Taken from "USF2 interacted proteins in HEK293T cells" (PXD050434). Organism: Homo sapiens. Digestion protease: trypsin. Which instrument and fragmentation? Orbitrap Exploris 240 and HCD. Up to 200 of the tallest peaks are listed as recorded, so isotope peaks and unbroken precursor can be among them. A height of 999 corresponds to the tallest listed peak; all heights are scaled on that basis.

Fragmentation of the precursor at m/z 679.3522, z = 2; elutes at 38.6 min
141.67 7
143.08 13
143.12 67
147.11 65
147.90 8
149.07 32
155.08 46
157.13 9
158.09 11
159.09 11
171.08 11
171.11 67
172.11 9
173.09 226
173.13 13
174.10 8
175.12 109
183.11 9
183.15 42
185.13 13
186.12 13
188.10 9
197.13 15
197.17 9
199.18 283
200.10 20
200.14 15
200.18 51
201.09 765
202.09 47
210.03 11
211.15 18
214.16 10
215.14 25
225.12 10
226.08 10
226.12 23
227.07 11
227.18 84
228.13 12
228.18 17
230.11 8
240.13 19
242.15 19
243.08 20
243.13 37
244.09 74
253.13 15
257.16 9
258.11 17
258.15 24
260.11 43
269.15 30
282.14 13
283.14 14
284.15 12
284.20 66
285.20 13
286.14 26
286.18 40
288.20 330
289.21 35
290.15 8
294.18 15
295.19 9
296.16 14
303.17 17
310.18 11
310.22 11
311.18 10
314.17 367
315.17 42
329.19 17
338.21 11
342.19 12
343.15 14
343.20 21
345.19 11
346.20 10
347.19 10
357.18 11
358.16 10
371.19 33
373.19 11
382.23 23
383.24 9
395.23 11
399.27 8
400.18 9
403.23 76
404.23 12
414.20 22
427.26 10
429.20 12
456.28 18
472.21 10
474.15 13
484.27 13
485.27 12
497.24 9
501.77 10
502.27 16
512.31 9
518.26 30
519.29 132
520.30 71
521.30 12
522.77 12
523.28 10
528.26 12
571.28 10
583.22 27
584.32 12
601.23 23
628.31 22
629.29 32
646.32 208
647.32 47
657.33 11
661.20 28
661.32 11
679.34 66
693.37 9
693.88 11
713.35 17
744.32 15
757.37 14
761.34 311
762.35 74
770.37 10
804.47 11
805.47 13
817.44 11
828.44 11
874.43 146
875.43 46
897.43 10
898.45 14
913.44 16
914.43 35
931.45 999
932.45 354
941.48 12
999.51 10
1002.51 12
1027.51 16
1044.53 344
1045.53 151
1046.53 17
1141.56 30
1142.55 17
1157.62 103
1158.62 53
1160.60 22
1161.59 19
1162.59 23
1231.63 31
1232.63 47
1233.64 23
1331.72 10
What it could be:
1) AELLGLDQDDLR, 0.99
Formula: C57H96N16O22; Theoretical neutral mass: 1356.6885 Da; Share of listed intensity explained: 76%; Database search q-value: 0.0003
Peak annotations: internal LG-CO = 143.12, y1-NH3 = 158.09, internal LG = 171.11, a2 = 173.09, a2 iso1 = 174.10, y1 = 175.12, internal LL-CO = 199.18, internal LL-CO iso1 = 200.18, b2 = 201.09, b2 iso1 = 202.09, internal EL-CO = 215.14, internal EL-H2O = 225.12, internal LL = 227.18, internal LL iso1 = 228.18, internal EL = 243.13, internal DQ = 244.09, internal LLG = 284.20, internal LLG iso1 = 285.20, internal GLD = 286.14, a3 = 286.18, y2 = 288.20, y2 iso1 = 289.21, b3-H2O = 296.16, b3 = 314.17, b3 iso1 = 315.17, internal LDQ = 357.18, y3 = 403.23, y3 iso1 = 404.23, internal GLDQ = 414.20, b4 = 427.26, y7-NH3²⁺ = 429.20, a5 = 456.28, internal DQDD = 474.15, b5 = 484.27, y4 = 518.26, y9²⁺ = 522.77, y9²⁺ iso1 = 523.28, y5-H2O = 628.31, y5-NH3 = 629.29, y5 = 646.32, y5 iso1 = 647.32, y6 = 761.34, y6 iso1 = 762.35, y7 = 874.43, y7 iso1 = 875.43, y8-H2O = 913.44, y8-NH3 = 914.43, y8 = 931.45, y8 iso1 = 932.45, y9-NH3 = 1027.51, y9 = 1044.53, y9 iso1 = 1045.53, y9 iso2 = 1046.53, y10 = 1157.62, y10 iso1 = 1158.62